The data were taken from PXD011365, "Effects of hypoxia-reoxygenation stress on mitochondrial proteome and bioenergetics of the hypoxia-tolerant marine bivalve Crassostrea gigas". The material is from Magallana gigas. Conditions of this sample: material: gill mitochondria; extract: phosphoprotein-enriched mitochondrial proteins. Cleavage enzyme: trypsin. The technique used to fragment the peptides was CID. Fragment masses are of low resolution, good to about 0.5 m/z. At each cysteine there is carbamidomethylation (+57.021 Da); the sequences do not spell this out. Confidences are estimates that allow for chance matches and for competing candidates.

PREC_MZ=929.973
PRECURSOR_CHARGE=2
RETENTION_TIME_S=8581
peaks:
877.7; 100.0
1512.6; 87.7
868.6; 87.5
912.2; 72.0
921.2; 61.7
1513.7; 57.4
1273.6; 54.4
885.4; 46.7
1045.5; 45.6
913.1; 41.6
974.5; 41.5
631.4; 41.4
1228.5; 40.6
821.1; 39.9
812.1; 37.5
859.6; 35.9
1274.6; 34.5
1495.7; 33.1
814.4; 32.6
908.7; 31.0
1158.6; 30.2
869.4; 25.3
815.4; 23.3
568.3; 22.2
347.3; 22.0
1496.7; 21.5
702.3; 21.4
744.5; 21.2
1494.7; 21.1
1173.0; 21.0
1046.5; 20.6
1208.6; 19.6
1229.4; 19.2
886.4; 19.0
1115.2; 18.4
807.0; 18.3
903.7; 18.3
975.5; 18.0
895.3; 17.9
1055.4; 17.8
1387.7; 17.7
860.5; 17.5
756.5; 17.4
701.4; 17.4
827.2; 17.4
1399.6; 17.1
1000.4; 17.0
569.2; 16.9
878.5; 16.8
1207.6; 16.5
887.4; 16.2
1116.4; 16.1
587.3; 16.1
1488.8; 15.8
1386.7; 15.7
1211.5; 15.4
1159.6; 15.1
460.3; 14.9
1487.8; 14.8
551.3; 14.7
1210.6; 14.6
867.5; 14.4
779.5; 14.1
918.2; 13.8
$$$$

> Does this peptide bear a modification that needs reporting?
No, none.

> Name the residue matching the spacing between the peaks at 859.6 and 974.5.
It works out to 114.9, which fits aspartate (D) (residue mass 115.0).

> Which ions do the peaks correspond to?
347.3: y3, 460.3: y4, 568.3: b6-18, 631.4: y6, 701.4: b7, 744.5: y7, 814.4: b8, 821.1: b16^2, 859.6: y8, 860.5: y8+i, 867.5: b9-18, 877.7: b17^2, 885.4: b9, 886.4: b9+i, 921.2: precursor-18^2, 974.5: y9, 975.5: y9+i, 1000.4: b10, 1045.5: y10, 1046.5: y10+i, 1158.6: y11, 1159.6: y11+i, 1210.6: b12-18, 1211.5: b12-17, 1228.5: b12, 1229.4: b12+i, 1273.6: y12, 1274.6: y12+i, 1386.7: y13, 1399.6: b14, 1487.8: y14, 1488.8: y14+i, 1494.7: b15-18, 1512.6: b15, 1513.7: b15+i

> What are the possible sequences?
{"NDAATLDLADDLGNLKLS": "firm"}

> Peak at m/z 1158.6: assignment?
mz=1158.6; ion=y11; description=the last 11 residues (LADDLGNLKLS), charge 1+

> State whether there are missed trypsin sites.
Yes; the enzyme missed 1, after K16.

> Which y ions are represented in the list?
y3, y4, y6, y7, y8, y9, y10, y11, y12, y13 and y14.

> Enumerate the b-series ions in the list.
b7, b8, b9, b10, b12, b14, b15, b16 and b17.